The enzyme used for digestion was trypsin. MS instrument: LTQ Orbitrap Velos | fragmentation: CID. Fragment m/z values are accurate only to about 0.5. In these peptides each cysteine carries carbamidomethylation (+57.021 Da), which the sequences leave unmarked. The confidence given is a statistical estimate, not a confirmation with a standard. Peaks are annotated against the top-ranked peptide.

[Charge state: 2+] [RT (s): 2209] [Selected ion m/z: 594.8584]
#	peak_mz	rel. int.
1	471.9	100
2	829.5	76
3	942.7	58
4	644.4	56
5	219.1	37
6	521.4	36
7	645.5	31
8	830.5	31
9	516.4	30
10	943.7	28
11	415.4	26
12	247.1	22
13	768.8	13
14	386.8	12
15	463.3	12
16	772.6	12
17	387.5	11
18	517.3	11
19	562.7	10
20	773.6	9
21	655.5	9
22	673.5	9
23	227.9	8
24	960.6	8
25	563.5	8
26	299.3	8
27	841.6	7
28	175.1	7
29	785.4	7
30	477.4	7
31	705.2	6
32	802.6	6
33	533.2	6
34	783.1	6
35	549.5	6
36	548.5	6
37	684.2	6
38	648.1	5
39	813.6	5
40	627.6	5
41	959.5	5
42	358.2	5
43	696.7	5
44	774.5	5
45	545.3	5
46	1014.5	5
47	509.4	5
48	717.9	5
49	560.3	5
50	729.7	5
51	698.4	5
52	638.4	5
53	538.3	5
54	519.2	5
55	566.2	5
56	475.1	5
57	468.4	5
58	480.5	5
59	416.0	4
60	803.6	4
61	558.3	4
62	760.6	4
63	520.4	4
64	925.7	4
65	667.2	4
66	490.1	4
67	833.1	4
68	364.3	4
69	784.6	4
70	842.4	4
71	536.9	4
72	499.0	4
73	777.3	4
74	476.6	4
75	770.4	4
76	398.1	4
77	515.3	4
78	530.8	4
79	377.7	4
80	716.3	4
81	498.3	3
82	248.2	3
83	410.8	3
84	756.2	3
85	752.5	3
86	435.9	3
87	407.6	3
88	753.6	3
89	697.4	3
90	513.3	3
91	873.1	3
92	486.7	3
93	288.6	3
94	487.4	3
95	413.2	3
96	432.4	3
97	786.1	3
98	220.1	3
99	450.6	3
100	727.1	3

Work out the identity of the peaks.
m/z 175.1: y1+
m/z 219.1: a2+
m/z 247.1: b2+
m/z 386.8: y6++
m/z 415.4: y7++
m/z 471.9: y8++
m/z 516.4: y4+
m/z 517.3: y4+ iso1
m/z 521.4: y9++
m/z 545.3: b5+
m/z 644.4: y5+
m/z 645.5: y5+ iso1
m/z 655.5: b6-H2O+
m/z 673.5: b6+
m/z 772.6: y6+
m/z 784.6: b7-H2O+
m/z 802.6: b7+
m/z 829.5: y7+
m/z 830.5: y7+ iso1
m/z 942.7: y8+
m/z 943.7: y8+ iso1

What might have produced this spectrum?
FVLGKQEVIR, probability 99%

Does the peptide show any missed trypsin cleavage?
Cleavage did not occur after K5; the total is 1.

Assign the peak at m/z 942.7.
At m/z 942.7: y8+, corresponding to the last 8 residues (LGKQEVIR), charge 1+.